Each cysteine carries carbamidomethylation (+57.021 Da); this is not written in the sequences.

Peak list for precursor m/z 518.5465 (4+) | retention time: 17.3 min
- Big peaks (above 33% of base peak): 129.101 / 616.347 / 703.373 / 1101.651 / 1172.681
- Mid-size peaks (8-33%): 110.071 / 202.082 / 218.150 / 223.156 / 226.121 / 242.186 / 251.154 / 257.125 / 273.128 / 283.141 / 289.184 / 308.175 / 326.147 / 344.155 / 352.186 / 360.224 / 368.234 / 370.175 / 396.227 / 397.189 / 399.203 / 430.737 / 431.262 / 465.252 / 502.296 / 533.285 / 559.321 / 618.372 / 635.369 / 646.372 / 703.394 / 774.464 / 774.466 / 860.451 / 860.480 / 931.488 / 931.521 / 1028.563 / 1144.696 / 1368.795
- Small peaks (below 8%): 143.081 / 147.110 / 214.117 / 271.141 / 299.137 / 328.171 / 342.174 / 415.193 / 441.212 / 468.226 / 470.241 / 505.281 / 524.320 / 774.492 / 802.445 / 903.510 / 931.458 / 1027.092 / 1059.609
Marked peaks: imm(H) (110.07), y1-18 (129.10), int(AA) (143.08), y1 (147.11), int(SGG) (202.08), int(AAA) (214.12), y2 (218.15), b2 (242.19), int(GGAA) (257.13), int(GAAA) (271.14), int(PQG) (283.14), y3 (289.18), y9^2+ (352.19), y4 (360.22), int(PQGI) (396.23), y5 (431.26), y6 (502.30), b5 (524.32), int(PQGIH) (533.29), y7 (559.32), y8 (616.35), b12^2+ (635.37), int(PQGIHI) (646.37), y9 (703.37), b7 (774.46), y10 (802.45), b10 (1101.65), b11 (1172.68), b13 (1368.80)
Best match: LKPQGIHIVDAPVSGGAAAAAK
Certainty: 99%
Not ruled out: -
Mass error: -0.8 ppm
Explained intensity: 67%
Cleavages seen: 15 of 21
Precursor neutral mass: 2070.157 Da
Order not fixed by the main ion series: L1-K2, P3-G5, I6-H7, I8-D10

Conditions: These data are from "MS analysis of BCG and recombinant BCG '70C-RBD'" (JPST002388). Sample details: organism: Mycobacterium bovis BCG; medium: Sauton medium; extract: SDS-PAGE gel band, in-gel trypsin digest. Digestion enzyme: trypsin. Spectra from TripleTOF 5600.